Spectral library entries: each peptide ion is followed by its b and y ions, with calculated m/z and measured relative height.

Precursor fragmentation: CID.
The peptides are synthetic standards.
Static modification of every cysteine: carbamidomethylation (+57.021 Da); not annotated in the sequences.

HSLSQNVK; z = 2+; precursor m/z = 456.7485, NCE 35
147.113=12 [y1]
213.111=2 [b4++]
225.098=45 [b2]
246.181=5 [y2]
277.140=3 [b5++]
338.182=8 [b3]
344.703=1 [y6++]
360.224=12 [y3]
383.696=9 [b7++]
388.219=2 [y7++]
425.214=28 [b4]
488.283=5 [y4]
553.273=13 [b5]
575.315=36 [y5]
667.316=19 [b6]
688.399=90 [y6]
766.384=31 [b7]
775.431=100 [y7]

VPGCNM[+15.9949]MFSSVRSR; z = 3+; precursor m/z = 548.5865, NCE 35
175.119=5 [y1]
197.128=5 [b2]
254.150=1 [b3]
259.164=1 [y4++]
262.151=3 [y2]
302.680=4 [y5++]
346.196=9 [y6++]
414.181=6 [b4]
418.252=8 [y3]
419.730=8 [y7++]
485.250=12 [y8++]
517.320=22 [y4]
528.224=65 [b5]
558.768=4 [y9++]
604.353=1 [y5]
615.790=12 [y10++]
691.385=9 [y6]
691.804=9 [b12++]
695.805=10 [y11++]
724.316=100 [y12++]
735.320=13 [b13++]
772.842=63 [y13++]
806.299=2 [b7]
838.453=2 [y7]
953.368=1 [b8]
969.493=4 [y8]
1040.400=1 [b9]
1116.529=1 [y9]
1127.432=1 [b10]
1226.500=1 [b11]

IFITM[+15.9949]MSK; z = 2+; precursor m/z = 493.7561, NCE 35
147.113=1 [y1]
234.145=4 [y2]
261.160=36 [b2]
307.138=1 [y5++]
363.680=2 [y6++]
365.185=2 [y3]
374.244=6 [b3]
437.214=3 [y7++]
475.292=4 [b4]
512.221=3 [y4]
613.268=22 [y5]
622.327=2 [b5]
726.352=100 [y6]
753.367=2 [b6]
840.399=3 [b7]
873.421=9 [y7]